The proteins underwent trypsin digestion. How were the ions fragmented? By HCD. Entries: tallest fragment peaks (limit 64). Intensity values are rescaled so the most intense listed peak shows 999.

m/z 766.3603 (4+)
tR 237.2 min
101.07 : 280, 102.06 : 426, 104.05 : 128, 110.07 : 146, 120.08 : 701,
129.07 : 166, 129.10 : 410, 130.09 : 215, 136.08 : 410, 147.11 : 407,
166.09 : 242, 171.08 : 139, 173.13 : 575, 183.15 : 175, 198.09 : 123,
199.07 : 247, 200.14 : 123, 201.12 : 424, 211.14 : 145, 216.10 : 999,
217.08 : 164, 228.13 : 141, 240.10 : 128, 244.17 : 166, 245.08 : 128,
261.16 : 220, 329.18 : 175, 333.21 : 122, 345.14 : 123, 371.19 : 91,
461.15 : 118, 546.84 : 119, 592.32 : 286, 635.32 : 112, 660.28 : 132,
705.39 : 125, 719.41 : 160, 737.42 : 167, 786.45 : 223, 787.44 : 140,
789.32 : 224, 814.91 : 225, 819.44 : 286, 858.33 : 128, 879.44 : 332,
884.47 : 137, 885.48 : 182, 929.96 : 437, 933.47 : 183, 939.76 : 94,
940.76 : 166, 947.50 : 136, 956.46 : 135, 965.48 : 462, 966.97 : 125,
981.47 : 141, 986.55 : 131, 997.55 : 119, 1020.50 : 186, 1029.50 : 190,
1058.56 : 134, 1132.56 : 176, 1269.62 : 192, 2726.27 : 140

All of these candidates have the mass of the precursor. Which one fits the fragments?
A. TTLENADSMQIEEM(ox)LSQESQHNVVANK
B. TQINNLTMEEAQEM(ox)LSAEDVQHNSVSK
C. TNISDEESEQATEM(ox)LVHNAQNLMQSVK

Answer: C

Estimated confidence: secure
Fragment assignments:
| m/z | ion |
|---|---|
| 147.11 | y1+ |
| 333.21 | y3+ |
| 592.32 | y5+ |
| 705.39 | y6+ |
| 819.44 | y7+ |
| 947.50 | y8+ |
| 1132.56 | y10+ |
| 1269.62 | y11+ |
| 635.32 | y11++ |
| 814.91 | y14++ |
| 879.44 | y15++ |
| 929.96 | y16++ |
| 965.48 | y17++ |
| 1029.50 | y18++ |
| 216.10 | b2+ |
| 329.18 | b3+ |
| 660.28 | b6+ |
| 789.32 | b7+ |
| 129.10 | y1-H2O+ |
| 130.09 | y1-NH3+ |
| 956.46 | y17-H2O++ |
| 1020.50 | y18-H2O++ |
| 198.09 | b2-H2O+ |
| 199.07 | b2-NH3+ |
| 173.13 | int(IS-CO) |
| 200.14 | int(NI-CO) |
| 201.12 | int(IS) |
| 217.08 | int(ES) |
| 228.13 | int(NI) |
| 245.08 | int(DE) |
| 345.14 | int(SEQ) |
| 461.15 | int(SDEE) |
| 101.07 | immonium Q |
| 102.06 | immonium E |
| 104.05 | immonium M |
| 110.07 | immonium H |